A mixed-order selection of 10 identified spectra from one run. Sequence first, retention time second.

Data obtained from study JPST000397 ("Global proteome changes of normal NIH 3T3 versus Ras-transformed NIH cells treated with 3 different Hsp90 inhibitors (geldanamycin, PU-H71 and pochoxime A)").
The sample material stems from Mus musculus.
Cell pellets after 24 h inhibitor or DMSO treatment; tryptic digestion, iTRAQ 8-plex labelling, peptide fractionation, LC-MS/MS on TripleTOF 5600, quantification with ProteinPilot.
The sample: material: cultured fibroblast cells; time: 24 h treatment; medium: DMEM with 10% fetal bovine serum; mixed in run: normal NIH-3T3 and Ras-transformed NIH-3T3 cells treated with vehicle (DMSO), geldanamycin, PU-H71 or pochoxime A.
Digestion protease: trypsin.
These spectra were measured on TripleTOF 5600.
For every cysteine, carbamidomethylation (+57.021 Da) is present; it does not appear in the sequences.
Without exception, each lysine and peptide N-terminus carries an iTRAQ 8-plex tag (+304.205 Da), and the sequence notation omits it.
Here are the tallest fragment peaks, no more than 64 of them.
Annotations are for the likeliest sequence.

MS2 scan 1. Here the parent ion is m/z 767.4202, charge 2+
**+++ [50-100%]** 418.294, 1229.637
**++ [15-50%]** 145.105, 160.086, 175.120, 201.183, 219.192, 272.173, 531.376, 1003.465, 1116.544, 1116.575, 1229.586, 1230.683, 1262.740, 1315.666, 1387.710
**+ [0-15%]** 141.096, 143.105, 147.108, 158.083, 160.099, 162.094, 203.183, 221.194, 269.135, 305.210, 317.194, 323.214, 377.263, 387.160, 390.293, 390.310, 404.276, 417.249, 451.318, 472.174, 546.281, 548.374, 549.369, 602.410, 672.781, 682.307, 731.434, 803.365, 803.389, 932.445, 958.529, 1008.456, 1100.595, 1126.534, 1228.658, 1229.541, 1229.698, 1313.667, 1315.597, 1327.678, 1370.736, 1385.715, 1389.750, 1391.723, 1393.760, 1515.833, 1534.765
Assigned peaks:
| m/z | ion |
|---|---|
| 175.120 | y1 |
| 417.249 | y3 |
| 546.281 | y4 |
| 803.389 | y6 |
| 932.445 | y7 |
| 1003.465 | y8 |
| 1116.544 | y9 |
| 418.294 | b1 |
| 531.376 | b2 |
| 602.410 | b3 |
| 1230.683 | b8 |
| 1100.595 | b7-NH3 |
| 305.210 | cleaved tag |
Best candidate: LLAEQEELER - 99%
RT (min): 30.7

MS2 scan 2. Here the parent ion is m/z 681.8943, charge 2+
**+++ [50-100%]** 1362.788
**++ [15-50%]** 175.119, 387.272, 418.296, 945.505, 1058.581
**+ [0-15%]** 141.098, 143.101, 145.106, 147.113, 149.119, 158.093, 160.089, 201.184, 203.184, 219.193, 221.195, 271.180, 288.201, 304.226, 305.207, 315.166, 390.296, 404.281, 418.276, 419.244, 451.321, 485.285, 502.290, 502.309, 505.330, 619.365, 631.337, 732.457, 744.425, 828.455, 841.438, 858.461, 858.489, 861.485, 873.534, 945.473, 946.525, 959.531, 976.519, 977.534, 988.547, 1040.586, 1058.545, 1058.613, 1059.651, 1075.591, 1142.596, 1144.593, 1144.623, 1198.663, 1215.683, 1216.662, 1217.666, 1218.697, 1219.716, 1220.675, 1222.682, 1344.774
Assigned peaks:
| m/z | ion |
|---|---|
| 175.119 | y1 |
| 288.201 | y2 |
| 387.272 | y3 |
| 502.290 | y4 |
| 631.337 | y5 |
| 744.425 | y6 |
| 858.461 | y7 |
| 945.505 | y8 |
| 418.296 | b1 |
| 505.330 | b2 |
| 619.365 | b3 |
| 732.457 | b4 |
| 861.485 | b5 |
| 976.519 | b6 |
| 1075.591 | b7 |
| 158.093 | y1-NH3 |
| 271.180 | y2-NH3 |
| 841.438 | y7-NH3 |
| 1058.581 | b7-NH3 |
| 390.296 | a1 |
| 1362.788 | precursor |
| 315.166 | internal SNL |
Best candidate: LSNLEDVLR - 99%
RT (min): 41.8

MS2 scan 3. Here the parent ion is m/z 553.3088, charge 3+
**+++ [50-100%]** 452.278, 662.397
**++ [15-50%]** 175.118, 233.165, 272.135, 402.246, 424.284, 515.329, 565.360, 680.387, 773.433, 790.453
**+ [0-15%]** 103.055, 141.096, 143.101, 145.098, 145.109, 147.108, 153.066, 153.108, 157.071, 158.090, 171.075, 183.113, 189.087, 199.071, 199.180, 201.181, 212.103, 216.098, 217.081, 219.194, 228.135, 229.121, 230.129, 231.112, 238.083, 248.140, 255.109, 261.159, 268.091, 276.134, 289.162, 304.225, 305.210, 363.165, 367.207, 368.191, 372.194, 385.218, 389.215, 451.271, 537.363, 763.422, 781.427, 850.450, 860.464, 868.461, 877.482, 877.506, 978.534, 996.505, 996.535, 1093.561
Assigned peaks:
| m/z | ion |
|---|---|
| 175.118 | y1 |
| 289.162 | y2 |
| 402.246 | y3 |
| 515.329 | y4 |
| 662.397 | y5 |
| 790.453 | y6 |
| 877.482 | y7 |
| 978.534 | y8 |
| 1093.561 | y9 |
| 452.278 | b1 |
| 565.360 | b2 |
| 680.387 | b3 |
| 781.427 | b4 |
| 868.461 | b5 |
| 996.535 | b6 |
| 158.090 | y1-NH3 |
| 272.135 | y2-NH3 |
| 385.218 | y3-NH3 |
| 773.433 | y6-NH3 |
| 860.464 | y7-NH3 |
| 763.422 | b4-H2O |
| 850.450 | b5-H2O |
| 424.284 | a1 |
| 537.363 | a2 |
| 171.075 | internal TS-H2O |
| 189.087 | internal TS |
| 199.071 | internal DT-H2O |
| 216.098 | internal SQ |
| 217.081 | internal DT |
| 228.135 | internal LN |
| 233.165 | internal FI-CO |
| 248.140 | internal QF-CO |
| 261.159 | internal FI |
| 276.134 | internal QF |
| 363.165 | internal SQF |
| 389.215 | internal QFI |
| 305.210 | cleaved tag |
Best candidate: FIDTSQFILNR - 99%
RT (min): 44.1

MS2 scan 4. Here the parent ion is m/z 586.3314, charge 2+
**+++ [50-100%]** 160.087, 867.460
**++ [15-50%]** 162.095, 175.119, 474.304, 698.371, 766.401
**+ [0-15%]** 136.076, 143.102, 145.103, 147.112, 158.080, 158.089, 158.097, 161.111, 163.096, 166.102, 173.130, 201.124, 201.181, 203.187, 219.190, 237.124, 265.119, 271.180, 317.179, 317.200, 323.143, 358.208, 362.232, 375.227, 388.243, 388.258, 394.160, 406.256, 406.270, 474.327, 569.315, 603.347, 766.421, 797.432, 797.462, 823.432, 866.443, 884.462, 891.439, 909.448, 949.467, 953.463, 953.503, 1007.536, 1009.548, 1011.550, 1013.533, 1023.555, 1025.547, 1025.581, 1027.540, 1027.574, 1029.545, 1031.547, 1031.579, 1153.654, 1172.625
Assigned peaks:
| m/z | ion |
|---|---|
| 175.119 | y1 |
| 474.304 | y4 |
| 603.347 | y5 |
| 766.401 | y6 |
| 406.256 | b1 |
| 569.315 | b2 |
| 698.371 | b3 |
| 797.432 | b4 |
| 884.462 | b5 |
| 271.180 | y2-NH3 |
| 358.208 | y3-NH3 |
| 866.443 | b5-H2O |
| 136.076 | imm. Y |
Best candidate: TYEVSLR - 99%
RT (min): 20.8

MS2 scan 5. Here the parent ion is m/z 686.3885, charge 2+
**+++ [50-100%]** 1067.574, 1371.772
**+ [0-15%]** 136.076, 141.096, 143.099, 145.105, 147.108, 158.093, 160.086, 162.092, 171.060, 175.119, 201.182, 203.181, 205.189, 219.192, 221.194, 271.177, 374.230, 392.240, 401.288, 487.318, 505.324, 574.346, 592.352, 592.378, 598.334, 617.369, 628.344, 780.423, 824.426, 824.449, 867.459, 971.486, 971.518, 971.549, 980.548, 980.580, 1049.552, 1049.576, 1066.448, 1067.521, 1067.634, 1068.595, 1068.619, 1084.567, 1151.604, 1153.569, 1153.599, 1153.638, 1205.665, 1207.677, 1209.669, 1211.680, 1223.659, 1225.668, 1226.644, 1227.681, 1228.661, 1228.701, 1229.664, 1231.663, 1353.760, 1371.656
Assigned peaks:
| m/z | ion |
|---|---|
| 175.119 | y1 |
| 401.288 | y3 |
| 617.369 | y5 |
| 780.423 | y6 |
| 867.459 | y7 |
| 980.548 | y8 |
| 392.240 | b1 |
| 505.324 | b2 |
| 592.352 | b3 |
| 971.486 | b6 |
| 1084.567 | b7 |
| 158.093 | y1-NH3 |
| 271.177 | y2-NH3 |
| 487.318 | b2-H2O |
| 574.346 | b3-H2O |
| 824.449 | b5-H2O |
| 1371.772 | precursor |
| 136.076 | imm. Y |
Best candidate: SLSYSEILR - 99%
RT (min): 31.3

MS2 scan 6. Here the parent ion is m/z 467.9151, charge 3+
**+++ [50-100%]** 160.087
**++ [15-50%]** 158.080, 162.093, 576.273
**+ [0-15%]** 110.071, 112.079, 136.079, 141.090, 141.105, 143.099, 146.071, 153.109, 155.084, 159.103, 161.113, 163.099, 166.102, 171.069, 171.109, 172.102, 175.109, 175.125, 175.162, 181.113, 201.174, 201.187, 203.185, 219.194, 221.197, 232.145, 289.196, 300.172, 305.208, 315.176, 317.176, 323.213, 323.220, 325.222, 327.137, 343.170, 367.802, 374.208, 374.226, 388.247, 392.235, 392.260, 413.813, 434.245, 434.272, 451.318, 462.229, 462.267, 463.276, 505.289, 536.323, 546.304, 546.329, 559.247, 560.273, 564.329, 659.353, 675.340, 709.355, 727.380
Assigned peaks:
| m/z | ion |
|---|---|
| 462.229 | y4 |
| 576.273 | y5 |
| 675.340 | y6 |
| 463.276 | b2 |
| 564.329 | b3 |
| 727.380 | b4 |
| 343.170 | y3-H2O |
| 559.247 | y5-NH3 |
| 136.079 | imm. Y |
Best candidate: SATYVNTEGR - 99%
RT (min): 12.7

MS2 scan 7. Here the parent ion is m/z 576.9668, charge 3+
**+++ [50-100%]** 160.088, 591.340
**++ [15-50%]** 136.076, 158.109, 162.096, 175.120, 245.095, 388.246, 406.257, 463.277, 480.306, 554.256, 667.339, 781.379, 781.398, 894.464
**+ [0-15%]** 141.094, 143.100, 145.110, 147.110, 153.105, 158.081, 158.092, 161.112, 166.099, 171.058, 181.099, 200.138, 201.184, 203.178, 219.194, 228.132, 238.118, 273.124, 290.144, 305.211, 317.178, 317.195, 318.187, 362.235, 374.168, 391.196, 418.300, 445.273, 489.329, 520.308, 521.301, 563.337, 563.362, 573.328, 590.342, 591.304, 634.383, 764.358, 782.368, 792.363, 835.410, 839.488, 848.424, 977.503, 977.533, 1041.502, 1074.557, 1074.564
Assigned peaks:
| m/z | ion |
|---|---|
| 175.120 | y1 |
| 290.144 | y2 |
| 391.196 | y3 |
| 554.256 | y4 |
| 667.339 | y5 |
| 781.379 | y6 |
| 894.464 | y7 |
| 1041.502 | y8 |
| 406.257 | b1 |
| 463.277 | b2 |
| 591.340 | b3 |
| 158.092 | y1-NH3 |
| 273.124 | y2-NH3 |
| 374.168 | y3-NH3 |
| 764.358 | y6-NH3 |
| 977.503 | y8-CH4SO |
| 1074.557 | y9-CH4SO |
| 445.273 | b2-H2O |
| 573.328 | b3-H2O |
| 563.337 | a3 |
| 200.138 | internal IN-CO |
| 228.132 | internal IN |
| 245.095 | internal PM[Oxidation] |
| 136.076 | imm. Y |
| 305.211 | cleaved tag |
Best candidate: TGQPM[Oxidation]INLYTDR - 99%
RT (min): 24.8

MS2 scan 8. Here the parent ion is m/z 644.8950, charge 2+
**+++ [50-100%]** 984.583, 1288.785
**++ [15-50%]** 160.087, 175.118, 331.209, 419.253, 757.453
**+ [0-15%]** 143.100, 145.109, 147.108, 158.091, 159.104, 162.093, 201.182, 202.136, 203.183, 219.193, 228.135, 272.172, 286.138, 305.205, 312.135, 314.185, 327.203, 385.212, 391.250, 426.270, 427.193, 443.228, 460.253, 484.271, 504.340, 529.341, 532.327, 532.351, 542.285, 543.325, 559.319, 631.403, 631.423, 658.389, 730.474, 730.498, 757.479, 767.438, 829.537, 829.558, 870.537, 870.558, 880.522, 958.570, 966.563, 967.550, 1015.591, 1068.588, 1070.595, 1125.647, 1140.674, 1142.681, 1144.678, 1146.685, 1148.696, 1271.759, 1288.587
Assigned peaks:
| m/z | ion |
|---|---|
| 175.118 | y1 |
| 331.209 | y3 |
| 460.253 | y4 |
| 559.319 | y5 |
| 658.389 | y6 |
| 757.453 | y7 |
| 870.537 | y8 |
| 419.253 | b1 |
| 631.403 | b3 |
| 730.474 | b4 |
| 829.537 | b5 |
| 958.570 | b6 |
| 1015.591 | b7 |
| 158.091 | y1-NH3 |
| 314.185 | y3-NH3 |
| 443.228 | y4-NH3 |
| 542.285 | y5-NH3 |
| 504.340 | a2 |
| 1288.785 | precursor |
| 286.138 | internal VEG |
Best candidate: NIVVVEGVR - 99%
RT (min): 24.4

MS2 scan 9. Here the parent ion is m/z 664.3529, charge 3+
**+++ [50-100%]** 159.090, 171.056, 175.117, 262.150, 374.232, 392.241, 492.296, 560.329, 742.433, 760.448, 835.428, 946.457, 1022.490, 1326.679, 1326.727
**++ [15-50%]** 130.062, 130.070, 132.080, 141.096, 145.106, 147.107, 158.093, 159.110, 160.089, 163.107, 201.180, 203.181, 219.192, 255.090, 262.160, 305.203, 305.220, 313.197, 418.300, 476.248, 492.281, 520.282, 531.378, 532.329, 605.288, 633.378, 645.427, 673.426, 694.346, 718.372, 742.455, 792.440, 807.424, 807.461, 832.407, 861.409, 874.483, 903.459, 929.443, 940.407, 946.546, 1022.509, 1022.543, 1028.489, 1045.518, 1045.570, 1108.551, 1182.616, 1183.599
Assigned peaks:
| m/z | ion |
|---|---|
| 175.117 | y1 |
| 262.150 | y2 |
| 476.248 | y4 |
| 605.288 | y5 |
| 718.372 | y6 |
| 832.407 | y7 |
| 946.457 | y8 |
| 1045.518 | y9 |
| 392.241 | b1 |
| 560.329 | b3 |
| 673.426 | b4 |
| 760.448 | b5 |
| 946.546 | b6 |
| 158.093 | y1-NH3 |
| 929.443 | y8-NH3 |
| 1028.489 | y9-NH3 |
| 742.433 | b5-H2O |
| 645.427 | a4 |
| 159.090 | imm. W |
Best candidate: SPAISWVNNLEVDSR - 99%
RT (min): 42.3

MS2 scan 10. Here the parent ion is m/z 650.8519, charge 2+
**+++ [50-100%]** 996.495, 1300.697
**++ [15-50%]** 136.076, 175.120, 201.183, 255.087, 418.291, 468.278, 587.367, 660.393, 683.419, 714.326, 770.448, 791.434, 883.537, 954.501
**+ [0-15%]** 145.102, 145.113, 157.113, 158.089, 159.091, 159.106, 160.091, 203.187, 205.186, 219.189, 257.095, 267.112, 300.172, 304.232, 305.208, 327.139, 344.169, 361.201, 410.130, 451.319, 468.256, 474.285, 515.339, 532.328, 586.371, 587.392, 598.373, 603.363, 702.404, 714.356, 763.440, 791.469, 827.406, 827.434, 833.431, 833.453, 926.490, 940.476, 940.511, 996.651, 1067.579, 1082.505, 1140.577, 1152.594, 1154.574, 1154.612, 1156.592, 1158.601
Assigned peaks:
| m/z | ion |
|---|---|
| 175.120 | y1 |
| 361.201 | y2 |
| 474.285 | y3 |
| 587.367 | y4 |
| 702.404 | y5 |
| 833.431 | y6 |
| 468.278 | b1 |
| 714.356 | b3 |
| 827.434 | b4 |
| 940.511 | b5 |
| 158.089 | y1-NH3 |
| 344.169 | y2-NH3 |
| 136.076 | imm. Y |
| 159.091 | imm. W |
Best candidate: YMDLLWR - 99%
Probably mixed in: INAGMYILSPAVLQR/3 at m/z 650.70, with y5 586.371, y6 683.419, y8 883.537, b6 954.501
RT (min): 46.3